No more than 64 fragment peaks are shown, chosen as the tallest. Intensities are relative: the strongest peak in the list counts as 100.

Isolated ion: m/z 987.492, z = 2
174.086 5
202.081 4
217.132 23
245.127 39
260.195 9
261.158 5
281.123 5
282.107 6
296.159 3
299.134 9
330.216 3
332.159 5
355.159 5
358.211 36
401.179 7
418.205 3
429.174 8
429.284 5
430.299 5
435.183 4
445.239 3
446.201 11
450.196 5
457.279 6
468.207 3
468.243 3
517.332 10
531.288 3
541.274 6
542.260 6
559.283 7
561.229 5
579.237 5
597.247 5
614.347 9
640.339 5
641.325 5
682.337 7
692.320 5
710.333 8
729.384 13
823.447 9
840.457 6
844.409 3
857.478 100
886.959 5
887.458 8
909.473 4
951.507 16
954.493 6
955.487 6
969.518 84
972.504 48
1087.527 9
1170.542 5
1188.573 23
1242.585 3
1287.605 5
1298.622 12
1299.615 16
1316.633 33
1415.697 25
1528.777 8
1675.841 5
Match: NSPFLVQTDN[Deamidated]SRPQEIK
Confidence in the match: confident
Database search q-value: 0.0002; Protein match: Uncharacterized protein (Fjoh_0865, A5FLM0); Location: 312-328; Organism: Flavobacterium johnsoniae; Neutral mass: 1972.969 Da; Order not shown by the fragments: N1-S2, S11-R12, P13-E15, I16-K17
Peak identities: y2 = 260.20 | y5 = 614.35 | y7 = 857.48 | y8 = 972.50 | y9 = 1087.53 | y10 = 1188.57 | y11 = 1316.63 | y12 = 1415.70 | y13 = 1528.78 | y14 = 1675.84 | y15++ = 886.96 | b2 = 202.08 | b3 = 299.13 | b4 = 446.20 | b5 = 559.28 | b8 = 887.46 | y7-NH3 = 840.46 | y8-H2O = 954.49 | y8-NH3 = 955.49 | y11-H2O = 1298.62 | y11-NH3 = 1299.62 | b3-H2O = 281.12 | b3-NH3 = 282.11 | b4-NH3 = 429.17 | b5-H2O = 541.27 | b5-NH3 = 542.26 | b6-H2O = 640.34 | b6-NH3 = 641.33 | a2 = 174.09 | a4 = 418.21 | a5 = 531.29 | internal PF-CO = 217.13 | internal PF = 245.13 | internal FL = 261.16 | internal SPF = 332.16 | internal PQE = 355.16 | internal PFL = 358.21 | internal SPFL = 445.24 | internal PFLV = 457.28 | internal PQEI = 468.24

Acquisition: The sample comes from Flavobacterium johnsoniae UW101. Sample conditions: strain: UW101; material: soluble fraction; extract: SDS-PAGE gel bands, trypsin digest. Protease used: trypsin. For these measurements the instrument was Orbitrap Fusion Lumos.